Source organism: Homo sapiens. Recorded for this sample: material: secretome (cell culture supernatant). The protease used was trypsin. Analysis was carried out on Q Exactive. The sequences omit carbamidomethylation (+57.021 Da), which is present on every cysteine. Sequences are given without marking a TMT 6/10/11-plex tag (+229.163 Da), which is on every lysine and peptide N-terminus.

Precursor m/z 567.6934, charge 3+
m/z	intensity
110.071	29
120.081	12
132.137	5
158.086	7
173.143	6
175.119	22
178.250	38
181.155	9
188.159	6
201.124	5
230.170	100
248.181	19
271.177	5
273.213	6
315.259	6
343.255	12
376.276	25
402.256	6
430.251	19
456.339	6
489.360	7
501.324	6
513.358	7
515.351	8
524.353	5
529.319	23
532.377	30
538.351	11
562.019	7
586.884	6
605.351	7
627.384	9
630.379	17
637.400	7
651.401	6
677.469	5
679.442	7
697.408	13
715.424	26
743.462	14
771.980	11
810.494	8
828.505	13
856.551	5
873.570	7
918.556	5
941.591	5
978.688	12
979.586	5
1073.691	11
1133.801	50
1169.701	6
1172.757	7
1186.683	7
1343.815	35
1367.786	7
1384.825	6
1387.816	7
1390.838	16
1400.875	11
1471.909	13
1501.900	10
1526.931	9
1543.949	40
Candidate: AEVVSLLLDRK (99%)
Modified residues: only the fixed ones
Elemental formula: C71[13C]8H139N17[15N]2O21
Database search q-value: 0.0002
Protein's organism: Homo sapiens
Precursor neutral mass: 1700.058 Da
Stretches of unproven order: L8-D9
Assigned peaks:
- 376.276: y1
- 532.377: y2
- 873.570: y5
- 1073.691: y7
- 1172.757: y8
- 586.884: y8^2+
- 1400.875: y10
- 430.251: b2
- 529.319: b3
- 715.424: b5
- 828.505: b6
- 941.591: b7
- 1169.701: b9
- 515.351: y2-NH3
- 630.379: y3-NH3
- 743.462: y4-NH3
- 856.551: y5-NH3
- 697.408: b5-H2O
- 810.494: b6-H2O
- 273.213: a1
- 402.256: a2
- 501.324: a3
- 562.019: p-NH3^3+
- 230.170: tag ion